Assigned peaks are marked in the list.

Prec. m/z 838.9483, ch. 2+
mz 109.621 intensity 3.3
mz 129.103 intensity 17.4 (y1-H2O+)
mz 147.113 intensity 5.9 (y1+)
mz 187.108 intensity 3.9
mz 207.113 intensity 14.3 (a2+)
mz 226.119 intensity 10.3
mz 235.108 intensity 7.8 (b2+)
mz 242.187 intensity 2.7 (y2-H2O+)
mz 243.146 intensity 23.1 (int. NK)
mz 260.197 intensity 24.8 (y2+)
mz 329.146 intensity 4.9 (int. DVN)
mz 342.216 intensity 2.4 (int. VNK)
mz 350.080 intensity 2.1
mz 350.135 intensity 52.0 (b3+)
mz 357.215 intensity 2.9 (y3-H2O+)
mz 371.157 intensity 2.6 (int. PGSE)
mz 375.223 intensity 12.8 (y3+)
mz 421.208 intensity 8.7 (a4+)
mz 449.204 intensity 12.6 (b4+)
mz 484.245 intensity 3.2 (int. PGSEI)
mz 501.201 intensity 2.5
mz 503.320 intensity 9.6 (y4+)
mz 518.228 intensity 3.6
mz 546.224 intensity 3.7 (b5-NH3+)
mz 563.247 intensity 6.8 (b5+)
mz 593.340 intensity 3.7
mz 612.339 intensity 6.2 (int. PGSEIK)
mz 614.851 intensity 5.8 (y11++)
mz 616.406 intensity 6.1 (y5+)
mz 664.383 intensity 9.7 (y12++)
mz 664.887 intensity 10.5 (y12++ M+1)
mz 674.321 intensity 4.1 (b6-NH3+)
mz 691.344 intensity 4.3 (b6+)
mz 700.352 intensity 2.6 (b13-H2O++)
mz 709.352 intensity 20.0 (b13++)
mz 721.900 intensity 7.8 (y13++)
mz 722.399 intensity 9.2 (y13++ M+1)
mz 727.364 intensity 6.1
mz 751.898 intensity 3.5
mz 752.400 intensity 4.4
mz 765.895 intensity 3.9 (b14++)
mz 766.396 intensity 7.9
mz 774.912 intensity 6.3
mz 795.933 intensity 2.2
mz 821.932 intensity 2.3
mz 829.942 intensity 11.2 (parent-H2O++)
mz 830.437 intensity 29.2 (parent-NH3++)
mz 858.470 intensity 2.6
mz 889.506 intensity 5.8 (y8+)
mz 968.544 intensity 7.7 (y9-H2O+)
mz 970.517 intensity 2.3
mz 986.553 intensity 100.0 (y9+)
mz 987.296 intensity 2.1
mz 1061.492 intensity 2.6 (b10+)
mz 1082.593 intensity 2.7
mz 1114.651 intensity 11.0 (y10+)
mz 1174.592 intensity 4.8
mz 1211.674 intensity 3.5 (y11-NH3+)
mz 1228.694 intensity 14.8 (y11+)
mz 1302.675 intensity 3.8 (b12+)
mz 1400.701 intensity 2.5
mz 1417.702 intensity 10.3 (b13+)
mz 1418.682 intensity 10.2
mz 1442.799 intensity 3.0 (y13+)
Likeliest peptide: SFDVNKPGSEIKDLK (confidence 99%)
Modifications: none
Theoretical neutral mass: 1675.8781 Da
Intensity explained: 85%
Source protein: Translation initiation factor 2 subunit gamma (eif2g, Q6LXY6)
Protein positions: 217-231
Order taken from the database: S1-F2, G8-E10

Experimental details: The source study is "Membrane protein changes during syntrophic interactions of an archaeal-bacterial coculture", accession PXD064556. The study covers Nitratidesulfovibrio vulgaris str. Hildenborough and Methanococcus maripaludis S2. The sample: treatment: monoculture; material: whole cells; medium: CCMA medium, anaerobic, 37 °C; time: stationary phase. Cleaved with trypsin. Instrument: Orbitrap Exploris 480; fragmentation: HCD.